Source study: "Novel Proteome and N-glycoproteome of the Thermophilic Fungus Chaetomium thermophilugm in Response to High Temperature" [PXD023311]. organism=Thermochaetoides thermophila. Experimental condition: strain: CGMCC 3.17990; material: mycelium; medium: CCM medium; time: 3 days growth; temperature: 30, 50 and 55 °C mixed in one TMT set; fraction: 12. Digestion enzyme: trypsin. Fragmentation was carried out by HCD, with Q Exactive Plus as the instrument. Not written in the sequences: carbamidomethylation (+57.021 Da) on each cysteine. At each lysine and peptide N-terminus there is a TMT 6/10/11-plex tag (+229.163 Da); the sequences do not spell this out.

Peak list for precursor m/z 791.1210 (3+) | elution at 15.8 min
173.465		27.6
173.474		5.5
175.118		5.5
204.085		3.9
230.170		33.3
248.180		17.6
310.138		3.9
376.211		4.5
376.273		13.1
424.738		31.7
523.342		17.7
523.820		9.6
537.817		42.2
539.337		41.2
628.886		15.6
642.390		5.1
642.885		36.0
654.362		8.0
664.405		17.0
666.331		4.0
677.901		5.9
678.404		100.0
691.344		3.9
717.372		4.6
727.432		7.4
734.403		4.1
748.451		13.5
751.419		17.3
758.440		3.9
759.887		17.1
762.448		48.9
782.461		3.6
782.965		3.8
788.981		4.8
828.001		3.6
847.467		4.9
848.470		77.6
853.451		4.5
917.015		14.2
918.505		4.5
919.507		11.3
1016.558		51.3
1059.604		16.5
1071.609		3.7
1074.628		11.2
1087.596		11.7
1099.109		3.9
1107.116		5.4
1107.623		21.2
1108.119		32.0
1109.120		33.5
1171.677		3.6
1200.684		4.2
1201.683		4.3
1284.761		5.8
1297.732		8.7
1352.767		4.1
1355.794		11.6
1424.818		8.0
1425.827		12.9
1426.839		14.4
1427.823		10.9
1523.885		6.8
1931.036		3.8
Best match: GQSSQKPLAPAPPDYK
Match probability: 99%
Modified residues: only the fixed ones
Mass error: -4.4 ppm
Explained intensity: 62%
Bond coverage: 11 of 15
Protein: Putative fork head protein (CTHT_0027300, G0S6Y3)
Taxon: Chaetomium thermophilum
Marked peaks:
173.465		27.6 = unknown
173.474		5.5 = unknown
175.118		5.5 = unknown
204.085		3.9 = unknown
230.170		33.3 = whole tag
248.180		17.6 = unknown
310.138		3.9 = internal PPD
376.211		4.5 = y4 2+
376.273		13.1 = y1
424.738		31.7 = y5 2+
523.342		17.7 = unknown
523.820		9.6 = unknown
537.817		42.2 = b6 2+
539.337		41.2 = y2
628.886		15.6 = unknown
642.390		5.1 = unknown
642.885		36.0 = b8 2+
654.362		8.0 = y3
664.405		17.0 = unknown
666.331		4.0 = unknown
677.901		5.9 = unknown
678.404		100.0 = b9 2+
691.344		3.9 = unknown
717.372		4.6 = b5
727.432		7.4 = unknown
734.403		4.1 = unknown
748.451		13.5 = unknown
751.419		17.3 = y4
758.440		3.9 = unknown
759.887		17.1 = unknown
762.448		48.9 = b11 2+
782.461		3.6 = unknown
782.965		3.8 = unknown
788.981		4.8 = unknown
828.001		3.6 = y11 2+
847.467		4.9 = unknown
848.470		77.6 = y5
853.451		4.5 = unknown
917.015		14.2 = b14 2+
918.505		4.5 = unknown
919.507		11.3 = y6
1016.558		51.3 = y7
1059.604		16.5 = unknown
1071.609		3.7 = unknown
1074.628		11.2 = b6
1087.596		11.7 = y8
1099.109		3.9 = unknown
1107.116		5.4 = unknown
1107.623		21.2 = unknown
1108.119		32.0 = unknown
1109.120		33.5 = unknown
1171.677		3.6 = b7
1200.684		4.2 = y9
1201.683		4.3 = y9 M+1
1284.761		5.8 = b8
1297.732		8.7 = y10
1352.767		4.1 = unknown
1355.794		11.6 = b9
1424.818		8.0 = unknown
1425.827		12.9 = unknown
1426.839		14.4 = unknown
1427.823		10.9 = unknown
1523.885		6.8 = b11
1931.036		3.8 = unknown